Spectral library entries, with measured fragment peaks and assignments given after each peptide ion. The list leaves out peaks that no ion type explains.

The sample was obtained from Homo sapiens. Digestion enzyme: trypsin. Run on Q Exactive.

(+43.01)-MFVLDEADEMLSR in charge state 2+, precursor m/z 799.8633
104.053 59 M immonium
120.081 344 F immonium
147.059 130 a1
175.054 820 b1
175.119 145 y1
219.149 106 int. FV-CO
245.078 31 int. DE
247.143 40 int. FV
262.151 191 y2
294.127 45 a2
322.122 999 b2
375.234 99 y3
393.194 50 a3
421.189 374 b3
475.252 34 int. FVLD
506.274 97 y4
534.274 55 b4
635.316 161 y5
750.338 158 y6
821.382 207 y7
950.420 251 y8
1065.450 387 y9
1178.536 414 y10
Chance of being right: 90%